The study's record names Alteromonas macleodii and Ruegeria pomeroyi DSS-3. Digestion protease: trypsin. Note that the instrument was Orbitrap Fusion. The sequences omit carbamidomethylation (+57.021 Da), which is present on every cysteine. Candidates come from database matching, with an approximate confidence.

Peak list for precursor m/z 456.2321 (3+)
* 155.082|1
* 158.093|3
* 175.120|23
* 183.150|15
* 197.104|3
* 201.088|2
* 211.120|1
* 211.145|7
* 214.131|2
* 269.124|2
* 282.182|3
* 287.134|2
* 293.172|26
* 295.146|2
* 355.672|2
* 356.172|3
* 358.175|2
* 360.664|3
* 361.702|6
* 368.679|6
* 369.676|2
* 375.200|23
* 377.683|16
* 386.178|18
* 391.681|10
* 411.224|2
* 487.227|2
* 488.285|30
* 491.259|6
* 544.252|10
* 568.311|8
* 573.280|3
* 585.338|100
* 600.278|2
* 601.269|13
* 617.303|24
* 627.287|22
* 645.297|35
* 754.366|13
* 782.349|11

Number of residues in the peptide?
Peptide length = 13 residues.

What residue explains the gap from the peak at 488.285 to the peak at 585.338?
The peaks are 97.053 apart, matching proline (P) with residue mass 97.053.

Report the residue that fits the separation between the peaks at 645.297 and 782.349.
With a residue mass of 137.059, histidine (H) matches the gap of 137.052.

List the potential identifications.
GRGDTGTHPLAER
Certainty: secure

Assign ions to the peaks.
175.120 = y_1 +R; 375.200 = y_3 +AE; 488.285 = y_4 +L; 585.338 = y_5 +P; 293.172 = y_5^2; 361.702 = y_6^2 +H; 491.259 = y_9^2 +TGT; 214.131 = b_2 +GR; 386.178 = b_4 +GD; 487.227 = b_5 +T; 544.252 = b_6 +G; 645.297 = b_7 +T; 782.349 = b_8 +H; 391.681 = b_8^2; 158.093 = y_1-17; 287.134 = y_2-17; 358.175 = y_3-17; 568.311 = y_5-17; 197.104 = b_2-17; 627.287 = b_7-18; 617.303 = a_7; 754.366 = a_8; 183.150 = int PL-28; 201.088 = int AE; 211.145 = int PL; 282.182 = int PLA; 411.224 = int PLAE

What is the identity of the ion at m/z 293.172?
The identity of the m/z 293.172 peak is y_5^2: the last 5 residues (PLAER), charge 2+.

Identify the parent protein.
Nitrile hydratase subunit beta (nthB, Q5LTU7, Ruegeria pomeroyi), residues 93 to 105.

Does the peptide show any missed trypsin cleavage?
Yes; the enzyme missed 1, after R2.